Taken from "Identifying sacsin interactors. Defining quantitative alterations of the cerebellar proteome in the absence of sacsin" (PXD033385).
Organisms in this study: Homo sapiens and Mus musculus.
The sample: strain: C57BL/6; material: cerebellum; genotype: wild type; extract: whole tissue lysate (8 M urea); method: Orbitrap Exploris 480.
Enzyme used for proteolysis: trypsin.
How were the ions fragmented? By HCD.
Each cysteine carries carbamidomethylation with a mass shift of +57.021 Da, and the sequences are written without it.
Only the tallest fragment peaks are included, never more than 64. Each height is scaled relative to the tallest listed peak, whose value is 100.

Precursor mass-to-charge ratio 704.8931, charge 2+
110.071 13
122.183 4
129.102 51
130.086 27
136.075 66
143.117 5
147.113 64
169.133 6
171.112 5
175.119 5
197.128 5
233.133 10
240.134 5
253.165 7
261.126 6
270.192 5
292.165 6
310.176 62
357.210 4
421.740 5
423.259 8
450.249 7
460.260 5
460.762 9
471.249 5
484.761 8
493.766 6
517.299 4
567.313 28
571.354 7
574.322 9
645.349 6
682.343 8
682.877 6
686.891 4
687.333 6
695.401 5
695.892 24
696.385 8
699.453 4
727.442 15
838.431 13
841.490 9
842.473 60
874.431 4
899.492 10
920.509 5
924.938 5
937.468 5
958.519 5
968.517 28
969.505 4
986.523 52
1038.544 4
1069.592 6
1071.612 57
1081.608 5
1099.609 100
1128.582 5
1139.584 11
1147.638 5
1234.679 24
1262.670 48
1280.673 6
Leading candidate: LRTTVGVDGSLYK
Est. probability: 99%
PTMs: none | Error: -0.4 ppm | Bonds covered: 9 of 12 | Residues the ladder does not order: L1-R2, T4-V5, G6-V7
Annotation: 147.113: y1; 310.176: y2; 423.259: y3; 567.313: y5; 682.343: y6; 838.431: y8; 1038.544: y10; 1139.584: y11; 270.192: b2; 571.354: b5; 727.442: b7; 842.473: b8; 421.740: b8++; 899.492: b9; 450.249: b9++; 986.523: b10; 493.766: b10++; 1099.609: b11; 1262.670: b12; 129.102: y1-H2O; 130.086: y1-NH3; 292.165: y2-H2O; 253.165: b2-NH3; 968.517: b10-H2O; 969.505: b10-NH3; 484.761: b10-H2O++; 699.453: a7; 1071.612: a11; 1234.679: a12; 695.892: prec-H2O++; 696.385: prec-NH3++; 357.210: internal TVGV; 136.075: imm Y